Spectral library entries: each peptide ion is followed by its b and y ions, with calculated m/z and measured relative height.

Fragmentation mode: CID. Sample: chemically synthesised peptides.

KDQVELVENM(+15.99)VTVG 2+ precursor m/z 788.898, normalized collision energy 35
244.129	2	b2
276.155	2	y3
372.188	3	b3
375.224	1	y4
471.256	8	b4
522.259	4	y5
528.272	4	b9^2
600.299	15	b5
601.790	4	b10^2
636.302	7	y6
651.324	8	b11^2
701.848	38	b12^2
713.383	100	b6
751.382	55	b13^2
765.345	20	y7
812.451	41	b7
864.413	6	y8
941.494	10	b8
977.497	4	y9
1055.537	3	b9
1106.540	4	y10
1202.572	4	b10
1205.608	2	y11
1301.641	10	b11
1402.688	2	b12

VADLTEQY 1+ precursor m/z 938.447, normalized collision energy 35
286.140	3	b3
310.140	5	y2
399.224	5	b4
439.182	3	y3
500.271	13	b5
540.230	13	y4
629.314	43	b6
653.314	5	y5
757.373	100	b7
768.341	9	y6

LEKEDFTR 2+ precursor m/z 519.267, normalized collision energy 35
175.119	3	y1
243.134	9	b2
276.167	3	y2
371.229	3	b3
398.203	100	y6^2
423.235	19	y3
432.211	2	b7^2
462.725	19	y7^2
500.271	13	b4
538.262	23	y4
615.298	10	b5
667.305	53	y5
762.367	2	b6
795.400	45	y6
863.415	3	b7
924.442	2	y7